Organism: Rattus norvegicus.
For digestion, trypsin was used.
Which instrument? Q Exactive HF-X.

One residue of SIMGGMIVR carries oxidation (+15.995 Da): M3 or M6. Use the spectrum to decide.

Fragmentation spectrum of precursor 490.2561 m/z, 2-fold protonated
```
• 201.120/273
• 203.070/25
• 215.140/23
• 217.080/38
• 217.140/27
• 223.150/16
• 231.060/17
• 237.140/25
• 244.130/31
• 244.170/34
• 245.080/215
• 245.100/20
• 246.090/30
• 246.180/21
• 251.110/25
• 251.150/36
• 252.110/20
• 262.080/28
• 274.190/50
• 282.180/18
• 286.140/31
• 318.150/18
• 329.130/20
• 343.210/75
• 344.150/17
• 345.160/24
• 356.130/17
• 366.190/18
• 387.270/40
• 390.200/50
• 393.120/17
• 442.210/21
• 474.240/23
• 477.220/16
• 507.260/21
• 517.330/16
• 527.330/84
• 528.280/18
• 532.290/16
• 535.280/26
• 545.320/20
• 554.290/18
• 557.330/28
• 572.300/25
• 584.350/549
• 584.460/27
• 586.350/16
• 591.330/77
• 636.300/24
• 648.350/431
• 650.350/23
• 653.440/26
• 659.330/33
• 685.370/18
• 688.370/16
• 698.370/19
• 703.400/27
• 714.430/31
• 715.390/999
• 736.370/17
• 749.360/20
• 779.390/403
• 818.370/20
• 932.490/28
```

The modification is assigned to M6: SIMGGM(ox)IVR. The ion evidence from y5 at 591.330 and y6 at 648.350 matches a modified M6 and not a modification on M3.

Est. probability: 0.98
Explained peaks: 715.390 y7-CH4SO, 584.350 y6-CH4SO, 648.350 y6, 779.390 y7, 201.120 b2, 527.330 y5-CH4SO, 591.330 y5, 274.190 y2, 390.200 y7^2, 387.270 y3, 246.090 int. MGG, 318.150 int. GM(ox)I